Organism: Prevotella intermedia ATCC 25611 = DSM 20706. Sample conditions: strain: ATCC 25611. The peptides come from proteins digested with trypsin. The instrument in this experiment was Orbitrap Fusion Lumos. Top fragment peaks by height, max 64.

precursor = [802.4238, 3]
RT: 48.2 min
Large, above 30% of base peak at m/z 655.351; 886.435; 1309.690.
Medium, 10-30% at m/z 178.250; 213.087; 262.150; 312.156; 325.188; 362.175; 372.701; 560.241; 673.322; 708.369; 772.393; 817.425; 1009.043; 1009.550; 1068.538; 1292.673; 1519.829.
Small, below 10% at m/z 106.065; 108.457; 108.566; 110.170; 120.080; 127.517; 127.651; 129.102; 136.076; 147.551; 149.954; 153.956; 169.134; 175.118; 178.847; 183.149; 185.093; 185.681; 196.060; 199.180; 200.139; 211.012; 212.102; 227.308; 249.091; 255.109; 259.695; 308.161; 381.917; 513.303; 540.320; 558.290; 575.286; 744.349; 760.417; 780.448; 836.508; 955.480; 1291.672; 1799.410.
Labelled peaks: {"y6": 708.37, "y11": 1309.69, "y11^2": 655.35, "y13": 1519.83, "y13^2": 760.42, "b2": 213.09, "b3": 312.16, "b5": 560.24, "b6": 673.32, "b7": 772.39, "b8": 886.44, "y1-H2O": 129.10, "y11-H2O": 1291.67, "y11-NH3": 1292.67, "a2": 185.09, "int NP": 212.10, "int TM[Oxidation]": 249.09, "int NPL": 325.19, "int TM[Oxidation]L": 362.18, "Imm-F": 120.08, "Imm-Y": 136.08}
Rank 1: DPVTM[Oxidation]LVNPLPATFK[Carbamidomethyl]INYNGK [doubtful]